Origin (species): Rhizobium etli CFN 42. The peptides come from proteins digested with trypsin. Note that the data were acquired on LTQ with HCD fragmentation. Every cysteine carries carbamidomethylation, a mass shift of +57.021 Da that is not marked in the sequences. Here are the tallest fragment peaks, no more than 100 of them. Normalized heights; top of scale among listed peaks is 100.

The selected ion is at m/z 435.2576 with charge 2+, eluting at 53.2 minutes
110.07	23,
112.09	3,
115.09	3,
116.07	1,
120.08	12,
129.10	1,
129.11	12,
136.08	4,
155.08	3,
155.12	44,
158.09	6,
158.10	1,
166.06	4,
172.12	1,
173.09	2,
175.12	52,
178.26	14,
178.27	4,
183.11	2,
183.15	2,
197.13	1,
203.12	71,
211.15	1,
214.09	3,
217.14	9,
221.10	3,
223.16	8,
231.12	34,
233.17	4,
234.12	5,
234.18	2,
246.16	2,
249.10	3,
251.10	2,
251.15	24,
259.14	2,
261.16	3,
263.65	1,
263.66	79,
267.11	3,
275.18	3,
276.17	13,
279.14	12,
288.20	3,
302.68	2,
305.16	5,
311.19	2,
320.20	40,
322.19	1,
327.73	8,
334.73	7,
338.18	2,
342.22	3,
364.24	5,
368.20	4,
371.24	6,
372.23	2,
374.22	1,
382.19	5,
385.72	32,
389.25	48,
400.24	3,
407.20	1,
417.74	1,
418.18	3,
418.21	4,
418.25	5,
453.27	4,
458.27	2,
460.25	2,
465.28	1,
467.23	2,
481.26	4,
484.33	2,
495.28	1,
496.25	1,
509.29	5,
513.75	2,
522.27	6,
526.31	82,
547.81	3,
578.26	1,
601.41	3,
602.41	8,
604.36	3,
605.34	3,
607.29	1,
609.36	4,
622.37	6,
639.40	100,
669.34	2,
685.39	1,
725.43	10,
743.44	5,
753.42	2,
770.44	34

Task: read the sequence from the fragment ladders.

The precursor has m/z 435.2576 and charge 2+, which gives a neutral mass of 868.501 Da.

y ions in order from the C-terminus, measured from water plus a proton (19.018):
y1 175.12: +156.10 = R
y2 276.17: +101.05 = T
y3 389.25: +113.08 = L/I
y4 526.31: +137.06 = H
y5 639.40: +113.09 = L/I
y6 770.44: +131.04 = M
From: last y ion; to: whole peptide (MH+); difference: 99.07 = V

b ladder, read from the N-terminal end, beginning with a proton (1.007):
b2 231.12: +230.11 = a gap that fits M + V (order open)
b4 481.26: +250.14 = a gap that fits H + L/I (order open)
MH+ - H2O - last b ion: 370.24 = a gap, left open

VMLHLTR, calculated mass 868.495 Da, is the peptide that was matched. Note that the steps do not separate L from I.

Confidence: very strong, 99%
Annotation: 110.07 -> Imm-H, 112.09 -> Imm-R-NH3, 158.09 -> y1-NH3, 175.12 -> y1, 203.12 -> a2, 223.16 -> LH-CO internal, 231.12 -> b2, 251.15 -> LH internal, 259.14 -> y2-NH3, 263.66 -> y4++, 276.17 -> y2, 311.19 -> y5-H2O++, 320.20 -> y5++, 364.24 -> LHL internal, 371.24 -> y3-H2O, 372.23 -> y3-NH3, 382.19 -> MLH internal, 385.72 -> y6++, 389.25 -> y3, 453.27 -> a4, 465.28 -> LHLT internal, 481.26 -> b4, 495.28 -> MLHL internal, 509.29 -> y4-NH3, 526.31 -> y4, 622.37 -> y5-NH3, 639.40 -> y5, 753.42 -> y6-NH3, 770.44 -> y6